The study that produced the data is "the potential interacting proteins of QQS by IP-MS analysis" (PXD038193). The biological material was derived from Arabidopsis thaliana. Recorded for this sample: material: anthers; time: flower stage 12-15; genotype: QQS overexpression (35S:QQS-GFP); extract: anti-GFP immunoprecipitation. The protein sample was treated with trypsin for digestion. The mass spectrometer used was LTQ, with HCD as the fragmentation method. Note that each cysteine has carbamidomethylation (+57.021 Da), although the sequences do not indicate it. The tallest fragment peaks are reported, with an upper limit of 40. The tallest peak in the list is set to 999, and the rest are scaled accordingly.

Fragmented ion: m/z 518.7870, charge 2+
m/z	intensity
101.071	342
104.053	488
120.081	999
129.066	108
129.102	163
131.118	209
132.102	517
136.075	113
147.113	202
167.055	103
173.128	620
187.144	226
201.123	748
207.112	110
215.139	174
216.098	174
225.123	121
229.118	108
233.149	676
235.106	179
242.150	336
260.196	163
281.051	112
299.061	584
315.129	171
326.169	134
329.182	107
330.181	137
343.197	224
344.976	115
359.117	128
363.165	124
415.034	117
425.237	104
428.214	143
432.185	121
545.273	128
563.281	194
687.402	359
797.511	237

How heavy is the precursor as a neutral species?
Computed: 1035.559 Da. Method: (m/z − 1.00728) × 2.

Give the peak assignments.
101.071 → imm Q
120.081 → imm F
132.102 → y1
173.128 → a2
201.123 → b2
207.112 → int(SF-CO)
215.139 → y2-H2O
216.098 → int(SQ)
233.149 → y2
235.106 → int(SF)
242.150 → int(QL)
329.182 → int(SQL)
330.181 → b3-H2O
343.197 → y3-H2O
363.165 → int(FSQ)
545.273 → b5-H2O
563.281 → b5

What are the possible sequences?
ISFSQLQTI - 0.99

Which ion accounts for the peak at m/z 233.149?
What appears at m/z 233.149 is y2, namely the last 2 residues (TI), charge 1+.